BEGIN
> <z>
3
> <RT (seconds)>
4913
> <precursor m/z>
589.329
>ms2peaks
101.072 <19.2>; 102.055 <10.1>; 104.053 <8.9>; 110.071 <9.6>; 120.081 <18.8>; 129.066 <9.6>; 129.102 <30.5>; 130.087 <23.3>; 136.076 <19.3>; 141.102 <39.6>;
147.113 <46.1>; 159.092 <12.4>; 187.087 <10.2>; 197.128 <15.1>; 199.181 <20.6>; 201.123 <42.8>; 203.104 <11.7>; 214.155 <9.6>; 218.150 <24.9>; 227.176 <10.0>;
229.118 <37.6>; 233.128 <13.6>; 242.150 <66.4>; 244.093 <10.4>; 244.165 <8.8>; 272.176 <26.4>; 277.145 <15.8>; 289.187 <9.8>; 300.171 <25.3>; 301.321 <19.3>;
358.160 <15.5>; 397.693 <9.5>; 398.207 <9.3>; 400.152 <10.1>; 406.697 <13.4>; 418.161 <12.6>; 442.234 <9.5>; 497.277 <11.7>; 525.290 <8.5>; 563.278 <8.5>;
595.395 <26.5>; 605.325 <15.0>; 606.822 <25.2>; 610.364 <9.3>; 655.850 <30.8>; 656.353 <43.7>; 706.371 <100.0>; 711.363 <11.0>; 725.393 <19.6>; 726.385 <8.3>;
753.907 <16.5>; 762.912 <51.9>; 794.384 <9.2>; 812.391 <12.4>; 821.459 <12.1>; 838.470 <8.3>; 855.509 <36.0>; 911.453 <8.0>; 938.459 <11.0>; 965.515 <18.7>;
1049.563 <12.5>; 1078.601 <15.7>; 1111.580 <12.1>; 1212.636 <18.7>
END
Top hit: GAILTTMLATRNFSAAK
Confidence: 99%
PTMs: none | Calculated mass: 1764.9556 Da | Explained intensity: 51% | Order taken from the database: G1-A2, A9-S14
Peak identities: 101.072 a2 | 104.053 M immonium | 120.081 F immonium | 129.066 b2 | 129.102 y1-H2O | 130.087 y1-NH3 | 147.113 y1 | 199.181 internal-IL-CO | 201.123 y2-NH3 | 203.104 internal-TT | 214.155 a3 | 218.150 y2 | 227.176 internal-IL | 242.150 b3 | 289.187 y3 | 605.325 y11^2+ | 655.850 y12^2+ | 656.353 y12^2+ 13C | 706.371 y13^2+ | 753.907 y14-H2O^2+ | 762.912 y14^2+ | 965.515 y9 | 1078.601 y10

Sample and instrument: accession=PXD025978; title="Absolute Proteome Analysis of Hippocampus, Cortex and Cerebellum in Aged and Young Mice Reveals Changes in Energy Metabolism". Material from Mus musculus was analysed. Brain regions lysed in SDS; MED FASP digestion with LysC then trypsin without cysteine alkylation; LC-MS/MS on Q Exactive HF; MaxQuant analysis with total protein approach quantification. The sample: strain: C57BL/10J; extract: SDS lysate, MED FASP LysC and trypsin digest. Digest: trypsin. Acquired on Q Exactive HF with HCD.